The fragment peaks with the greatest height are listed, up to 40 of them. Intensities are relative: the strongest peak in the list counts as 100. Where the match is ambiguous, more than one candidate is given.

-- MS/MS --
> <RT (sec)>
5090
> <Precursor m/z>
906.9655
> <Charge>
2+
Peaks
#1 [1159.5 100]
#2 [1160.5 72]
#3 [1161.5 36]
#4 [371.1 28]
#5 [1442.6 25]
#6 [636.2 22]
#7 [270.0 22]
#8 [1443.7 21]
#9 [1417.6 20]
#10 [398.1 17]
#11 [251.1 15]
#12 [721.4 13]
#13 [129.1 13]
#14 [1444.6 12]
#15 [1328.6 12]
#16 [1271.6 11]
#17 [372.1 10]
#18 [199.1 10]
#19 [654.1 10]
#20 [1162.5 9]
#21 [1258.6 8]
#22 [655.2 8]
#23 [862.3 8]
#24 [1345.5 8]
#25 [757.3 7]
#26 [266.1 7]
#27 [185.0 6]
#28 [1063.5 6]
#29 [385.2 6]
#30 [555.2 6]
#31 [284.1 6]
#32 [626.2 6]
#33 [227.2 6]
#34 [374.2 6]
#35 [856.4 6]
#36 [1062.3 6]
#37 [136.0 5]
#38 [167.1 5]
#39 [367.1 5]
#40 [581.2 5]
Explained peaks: 862.3 = y7; 1062.3 = y9 +SL; 1159.5 = y10 +P; 1258.6 = y11 +V; 1345.5 = y12 +S; 1442.6 = y13 +P; 856.4 = y16^2 +PGD; 199.1 = b2 +TP; 371.1 = b4 +GD; 555.2 = b6 +PS; 654.1 = b7 +V; 1328.6 = y12-NH3; 636.2 = b7-H2O; 626.2 = a7; 1160.5 = y10+i; 1443.7 = y13+i
Best candidate: TPGDPSVPSLNLQNAFR
Conf.: confident
Competing matches: none
PTMs: none | Backbone bonds with an ion: 8 of 16 | Order taken from the database: G3-D4, S9-L10, N11-R17

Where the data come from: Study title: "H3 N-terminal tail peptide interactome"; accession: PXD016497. Organism(s): Xenopus laevis. The sample: material: egg extract; extract: biotinylated H3.3 N-terminal tail peptide pull-down, streptavidin beads. Enzyme used for proteolysis: trypsin. The instrument was Orbitrap Fusion, and the fragmentation method was HCD. Low-resolution MS/MS; allow 0.5 m/z on fragment masses.